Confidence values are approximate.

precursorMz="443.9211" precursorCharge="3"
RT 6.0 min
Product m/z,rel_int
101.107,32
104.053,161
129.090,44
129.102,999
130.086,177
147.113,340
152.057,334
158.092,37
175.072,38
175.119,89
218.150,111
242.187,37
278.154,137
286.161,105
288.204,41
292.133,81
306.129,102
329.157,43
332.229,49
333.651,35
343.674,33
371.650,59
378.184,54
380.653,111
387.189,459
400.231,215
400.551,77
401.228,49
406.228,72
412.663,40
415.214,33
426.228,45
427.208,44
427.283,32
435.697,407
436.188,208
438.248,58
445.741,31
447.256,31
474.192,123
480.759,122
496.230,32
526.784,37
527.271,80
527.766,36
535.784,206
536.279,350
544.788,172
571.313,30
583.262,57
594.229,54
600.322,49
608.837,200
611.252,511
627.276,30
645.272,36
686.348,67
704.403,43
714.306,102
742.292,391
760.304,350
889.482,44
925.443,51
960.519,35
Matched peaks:
- 147.113: y1 +K
- 332.229: y3 +GK
- 447.256: y4 +D
- 704.403: y6 +EK
- 889.482: y8 +GQ
- 960.519: y9 +A
- 480.759: y9(2+)
- 544.788: y10(2+) +Q
- 608.837: y11(2+) +K
- 406.228: y11(3+)
- 242.187: b2 +IK
- 129.102: y1-H2O
- 130.086: y1-NH3
- 535.784: y10-H2O(2+)
- 536.279: y10-NH3(2+)
- 600.322: y11-NH3(2+)
- 438.248: prec-NH3(3+)
- 101.107: imm K
Peptide: IKQAGQEKDGKK
Estimated confidence: 0.99
Not ruled out: n/a
Calculated mass: 1328.7412 Da; Mass error: +0.2 ppm; Share of listed intensity explained: 37%; Bond coverage: 8 of 11; Protein match: Uncharacterized protein (Amuc_0919, B2UQL6); Protein positions: 82-93; Organism: Akkermansia muciniphila; Neutral mass: 1328.741 Da
Another precursor seems to contribute: DSDRHMK, charge 2, m/z 444.70; its peaks: y2 278.154, y3 415.214, b4 474.192, y4 571.313, b5 611.252, b6 742.292

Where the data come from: The origin of the sample is Akkermansia muciniphila ATCC BAA-835. Sample conditions: strain: MucT (ATCC BAA-835); material: cells; medium: basal medium; treatment: vehicle control; time: 21 h. Proteins were subjected to digestion with trypsin. Peptides were fragmented with HCD and the spectra were recorded on Orbitrap Exploris 480.